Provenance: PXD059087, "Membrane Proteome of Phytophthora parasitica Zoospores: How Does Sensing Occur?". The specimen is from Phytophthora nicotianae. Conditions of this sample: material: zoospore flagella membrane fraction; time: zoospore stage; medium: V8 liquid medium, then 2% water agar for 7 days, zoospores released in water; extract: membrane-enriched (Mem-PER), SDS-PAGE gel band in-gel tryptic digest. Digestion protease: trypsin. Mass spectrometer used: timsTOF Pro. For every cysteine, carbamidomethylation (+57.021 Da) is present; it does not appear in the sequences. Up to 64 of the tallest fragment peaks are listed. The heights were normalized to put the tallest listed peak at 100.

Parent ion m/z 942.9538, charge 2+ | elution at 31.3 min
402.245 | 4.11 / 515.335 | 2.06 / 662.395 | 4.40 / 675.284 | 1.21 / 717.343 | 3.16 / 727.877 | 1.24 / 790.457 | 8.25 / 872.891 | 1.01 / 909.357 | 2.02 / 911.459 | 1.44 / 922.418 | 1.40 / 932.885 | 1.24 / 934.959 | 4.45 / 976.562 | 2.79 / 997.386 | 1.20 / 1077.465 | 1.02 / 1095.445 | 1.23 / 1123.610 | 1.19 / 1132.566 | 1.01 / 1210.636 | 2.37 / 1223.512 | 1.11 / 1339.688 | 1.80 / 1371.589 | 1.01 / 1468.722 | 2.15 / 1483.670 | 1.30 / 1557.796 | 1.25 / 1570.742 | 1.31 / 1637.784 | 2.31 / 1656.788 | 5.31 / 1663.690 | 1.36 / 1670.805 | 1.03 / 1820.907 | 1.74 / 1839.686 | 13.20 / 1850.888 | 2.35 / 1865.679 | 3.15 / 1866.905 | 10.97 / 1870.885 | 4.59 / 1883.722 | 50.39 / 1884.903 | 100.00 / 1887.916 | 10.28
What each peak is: 402.245 = y3, 515.335 = y4, 662.395 = y5, 675.284 = b6, 790.457 = y6, 909.357 = b8, 976.562 = y8, 1095.445 = b10, 1123.610 = y9, 1210.636 = y10, 1223.512 = b11, 1339.688 = y11, 1468.722 = y12, 1483.670 = b13, 1656.788 = y14, 1884.903 = precursor
Candidate peptides:
  IDSTEESM[Oxidation]SVQFILNR	very strong, 99%
PTMs: oxidation on M8; Calculated monoisotopic mass: 1883.8935 Da; Share of listed intensity explained: 54%; Backbone bonds with an ion: 10 of 15; Residues whose order the peaks leave open: I1-D2, S3-T4, S9-V10, L14-R16